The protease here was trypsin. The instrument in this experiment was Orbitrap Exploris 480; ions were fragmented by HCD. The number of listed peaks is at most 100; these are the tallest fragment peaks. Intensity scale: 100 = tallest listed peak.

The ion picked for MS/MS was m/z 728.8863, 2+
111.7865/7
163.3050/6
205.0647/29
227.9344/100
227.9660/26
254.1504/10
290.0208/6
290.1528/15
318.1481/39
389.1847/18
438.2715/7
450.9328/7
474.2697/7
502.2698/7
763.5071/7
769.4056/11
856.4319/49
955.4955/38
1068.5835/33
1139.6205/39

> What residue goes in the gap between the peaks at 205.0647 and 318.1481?
With a residue mass of 113.0841, leucine or isoleucine (L/I) matches the gap of 113.0834.

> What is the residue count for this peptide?
Residues: 13.

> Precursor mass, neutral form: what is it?
First m/z − 1.00728, then × 2: 1455.758 Da.

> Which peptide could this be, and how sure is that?
M[Oxidation]GLALVSGYNLFR (confidence 99%)

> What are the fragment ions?
y6 769.4056, y7 856.4319, y8 955.4955, y9 1068.5835, y10 1139.6205, b2 205.0647, b3 318.1481, b4 389.1847, b5 502.2698, b3-CH4SO 254.1504, b5-CH4SO 438.2715, a3 290.1528

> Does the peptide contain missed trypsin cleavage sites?
Missed cleavages: none.